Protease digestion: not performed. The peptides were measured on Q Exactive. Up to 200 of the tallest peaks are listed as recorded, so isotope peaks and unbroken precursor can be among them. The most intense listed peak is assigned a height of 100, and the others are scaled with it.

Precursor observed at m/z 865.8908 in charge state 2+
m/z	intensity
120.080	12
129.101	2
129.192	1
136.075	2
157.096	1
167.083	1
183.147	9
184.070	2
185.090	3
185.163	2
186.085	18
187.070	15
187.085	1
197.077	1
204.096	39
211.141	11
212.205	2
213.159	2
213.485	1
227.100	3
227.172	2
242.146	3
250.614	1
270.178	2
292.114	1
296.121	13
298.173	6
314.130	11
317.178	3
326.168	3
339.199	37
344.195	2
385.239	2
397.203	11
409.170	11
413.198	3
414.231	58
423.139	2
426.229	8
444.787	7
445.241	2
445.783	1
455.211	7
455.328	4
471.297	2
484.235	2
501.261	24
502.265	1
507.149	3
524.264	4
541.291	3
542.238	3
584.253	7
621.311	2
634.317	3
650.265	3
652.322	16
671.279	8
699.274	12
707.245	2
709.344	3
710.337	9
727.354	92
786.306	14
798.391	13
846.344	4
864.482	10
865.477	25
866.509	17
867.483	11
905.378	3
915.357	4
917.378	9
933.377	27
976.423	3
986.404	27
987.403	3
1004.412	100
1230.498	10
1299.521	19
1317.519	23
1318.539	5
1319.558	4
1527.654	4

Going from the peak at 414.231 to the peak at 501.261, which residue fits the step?
Gap: 87.030 | Match: serine (S) | Residue mass: 87.032

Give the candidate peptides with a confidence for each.
SPLDEEDFAPESPLQG 99%

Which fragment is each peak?
120.080 [imm(F)], 157.096 [a2+], 167.083 [b2-H2O+], 183.147 [int. PL-CO], 185.090 [b2+], 186.085 [y2-H2O+], 187.070 [y2-NH3+], 204.096 [y2+], 211.141 [int. PL], 227.100 [int. PE], 242.146 [int. LQ], 270.178 [a3+], 296.121 [int. PES-H2O], 298.173 [b3+], 314.130 [int. PES], 317.178 [y3+], 326.168 [int. PLD], 339.199 [int. PLQ], 397.203 [y4-NH3+], 413.198 [b4+], 414.231 [y4+], 426.229 [int. SPLQ], 455.211 [int. PLDE], 484.235 [y5-NH3+], 501.261 [y5+], 502.265 [y5+ isotope], 524.264 [int. PESPL], 542.238 [b5+], 584.253 [int. PLDEE], 652.322 [int. PESPLQ], 671.279 [b6+], 699.274 [int. PLDEED], 709.344 [y7-H2O+], 727.354 [y7+], 786.306 [b7+], 798.391 [y8+], 905.378 [a8+], 915.357 [b8-H2O+], 933.377 [b8+], 986.404 [b9-H2O+], 987.403 [b9-H2O+ isotope], 1004.412 [b9+], 1230.498 [b11+], 1299.521 [b12-H2O+], 1317.519 [b12+], 1527.654 [b14+]

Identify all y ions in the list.
y2, y3, y4, y5, y7 and y8.